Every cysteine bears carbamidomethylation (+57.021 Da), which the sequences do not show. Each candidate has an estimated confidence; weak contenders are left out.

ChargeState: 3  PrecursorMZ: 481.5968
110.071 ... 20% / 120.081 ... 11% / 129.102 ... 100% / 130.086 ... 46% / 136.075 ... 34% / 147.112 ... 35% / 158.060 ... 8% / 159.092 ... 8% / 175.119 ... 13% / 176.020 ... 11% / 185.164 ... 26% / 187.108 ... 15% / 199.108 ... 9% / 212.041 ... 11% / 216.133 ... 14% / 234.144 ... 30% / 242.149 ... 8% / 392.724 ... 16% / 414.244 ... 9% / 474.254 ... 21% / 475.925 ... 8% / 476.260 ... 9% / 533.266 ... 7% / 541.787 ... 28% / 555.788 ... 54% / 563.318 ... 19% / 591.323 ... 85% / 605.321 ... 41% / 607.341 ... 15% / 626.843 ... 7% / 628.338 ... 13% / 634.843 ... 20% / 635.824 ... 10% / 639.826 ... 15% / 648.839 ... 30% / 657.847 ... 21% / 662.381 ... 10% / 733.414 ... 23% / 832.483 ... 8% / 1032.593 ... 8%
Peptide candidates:
1) RISGVDRYYVSK | confident, 99%
Modified residues: none | Monoisotopic mass: 1441.7678 Da | Precursor error: +0.6 ppm | Share of listed intensity explained: 56% | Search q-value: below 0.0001 | Organism: Homo sapiens | Order not fixed by the main ion series: R1-G4, V5-D6
Peak assignments:
110.071 ... 20% unknown / 120.081 ... 11% unknown / 129.102 ... 100% y1-H2O / 130.086 ... 46% y1-NH3 / 136.075 ... 34% imm(Y) / 147.112 ... 35% y1 / 158.060 ... 8% unknown / 159.092 ... 8% unknown / 175.119 ... 13% unknown / 176.020 ... 11% unknown / 185.164 ... 26% unknown / 187.108 ... 15% int. VS / 199.108 ... 9% unknown / 212.041 ... 11% unknown / 216.133 ... 14% y2-H2O / 234.144 ... 30% y2 / 242.149 ... 8% unknown / 392.724 ... 16% b7^2+ / 414.244 ... 9% b4 / 474.254 ... 21% b8^2+ / 475.925 ... 8% prec-NH3^3+ / 476.260 ... 9% prec-NH3^3+ isotope / 533.266 ... 7% unknown / 541.787 ... 28% unknown / 555.788 ... 54% b9^2+ / 563.318 ... 19% unknown / 591.323 ... 85% unknown / 605.321 ... 41% b10^2+ / 607.341 ... 15% unknown / 626.843 ... 7% unknown / 628.338 ... 13% b6 / 634.843 ... 20% unknown / 635.824 ... 10% unknown / 639.826 ... 15% b11-H2O^2+ / 648.839 ... 30% b11^2+ / 657.847 ... 21% unknown / 662.381 ... 10% unknown / 733.414 ... 23% unknown / 832.483 ... 8% unknown / 1032.593 ... 8% unknown

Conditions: The study covers Homo sapiens and Mus musculus. Proteolysis was carried out with trypsin. Instrument = Q Exactive.